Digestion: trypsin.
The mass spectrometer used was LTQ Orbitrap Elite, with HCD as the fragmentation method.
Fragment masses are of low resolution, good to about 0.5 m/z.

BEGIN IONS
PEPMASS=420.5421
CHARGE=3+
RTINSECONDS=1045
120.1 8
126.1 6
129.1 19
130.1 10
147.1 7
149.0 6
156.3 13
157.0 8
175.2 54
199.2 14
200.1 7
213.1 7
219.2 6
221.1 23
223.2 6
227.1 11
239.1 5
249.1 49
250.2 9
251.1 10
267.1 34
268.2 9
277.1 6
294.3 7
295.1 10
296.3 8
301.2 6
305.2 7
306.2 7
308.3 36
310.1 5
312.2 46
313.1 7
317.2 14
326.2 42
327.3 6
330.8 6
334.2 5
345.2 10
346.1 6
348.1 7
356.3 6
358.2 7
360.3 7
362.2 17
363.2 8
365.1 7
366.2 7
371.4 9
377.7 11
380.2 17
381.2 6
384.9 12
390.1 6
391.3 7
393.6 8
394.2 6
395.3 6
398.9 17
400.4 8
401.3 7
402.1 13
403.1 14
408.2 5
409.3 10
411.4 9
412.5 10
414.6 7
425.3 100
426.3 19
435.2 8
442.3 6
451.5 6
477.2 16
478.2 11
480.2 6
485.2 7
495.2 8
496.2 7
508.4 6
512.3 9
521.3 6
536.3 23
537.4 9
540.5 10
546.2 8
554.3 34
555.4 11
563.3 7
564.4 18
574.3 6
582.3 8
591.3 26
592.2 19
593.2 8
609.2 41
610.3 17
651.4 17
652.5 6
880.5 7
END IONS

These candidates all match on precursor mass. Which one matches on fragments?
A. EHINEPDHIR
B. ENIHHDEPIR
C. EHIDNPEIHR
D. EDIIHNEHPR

Choose C, EHIDNPEIHR.

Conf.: near certain, 99%
Fragment assignments: y1+ = 175.2; y2+ = 312.2; y3+ = 425.3; y4+ = 554.3; y5+ = 651.4; y5++ = 326.2; y7+ = 880.5; b2+ = 267.1; b3+ = 380.2; b4+ = 495.2; b5+ = 609.2; b5++ = 305.2; y2-NH3+ = 295.1; y3-NH3+ = 408.2; b2-H2O+ = 249.1; b3-H2O+ = 362.2; b4-H2O+ = 477.2; b5-H2O+ = 591.3; b7-H2O++ = 409.3; b3+ isotope = 381.2; y3+ isotope = 426.3; y4+ isotope = 555.4; b5+ isotope = 610.3; y5+ isotope = 652.5